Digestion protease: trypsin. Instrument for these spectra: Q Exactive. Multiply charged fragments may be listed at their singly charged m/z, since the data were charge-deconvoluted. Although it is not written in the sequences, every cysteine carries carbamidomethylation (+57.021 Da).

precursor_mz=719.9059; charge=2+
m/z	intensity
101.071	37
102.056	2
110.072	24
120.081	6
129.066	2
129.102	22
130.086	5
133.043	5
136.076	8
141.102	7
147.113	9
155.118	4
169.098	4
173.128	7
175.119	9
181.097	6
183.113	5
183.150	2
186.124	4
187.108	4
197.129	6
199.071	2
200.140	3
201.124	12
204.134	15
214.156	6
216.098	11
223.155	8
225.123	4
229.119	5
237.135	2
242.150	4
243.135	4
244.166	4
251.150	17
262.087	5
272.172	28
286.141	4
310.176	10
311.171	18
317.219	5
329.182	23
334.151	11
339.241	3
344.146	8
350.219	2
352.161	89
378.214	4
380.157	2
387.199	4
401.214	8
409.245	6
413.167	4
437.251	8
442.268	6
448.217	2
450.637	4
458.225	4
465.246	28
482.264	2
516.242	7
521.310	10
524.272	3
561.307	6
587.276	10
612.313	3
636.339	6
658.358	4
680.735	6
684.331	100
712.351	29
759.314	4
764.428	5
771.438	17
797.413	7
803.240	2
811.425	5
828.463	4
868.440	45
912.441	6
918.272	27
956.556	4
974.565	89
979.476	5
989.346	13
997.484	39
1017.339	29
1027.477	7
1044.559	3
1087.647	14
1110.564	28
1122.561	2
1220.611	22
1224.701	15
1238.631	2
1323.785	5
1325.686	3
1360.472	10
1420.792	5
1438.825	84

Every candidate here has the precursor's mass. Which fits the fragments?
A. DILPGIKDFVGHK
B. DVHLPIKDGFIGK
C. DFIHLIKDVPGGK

Candidate B: DVHLPIKDGFIGK. Count the b and y ions that match: 3 for A, 12 for B and 3 for C.

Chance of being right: 99%
Labelled peaks: 147.113 (y1), 204.134 (y2), 317.219 (y3), 521.310 (y5), 636.339 (y6), 764.428 (y7), 974.565 (y9), 1087.647 (y10), 1224.701 (y11), 1323.785 (y12), 352.161 (b3), 465.246 (b4), 129.102 (y1-H2O), 130.086 (y1-NH3), 186.124 (y2-H2O), 956.556 (y9-H2O), 334.151 (b3-H2O), 187.108 (a2), 437.251 (a4), 339.241 (PIK internal), 350.219 (VHL internal), 448.217 (KDGF internal), 658.358 (PIKDGF internal), 110.072 (imm(H)), 120.081 (imm(F))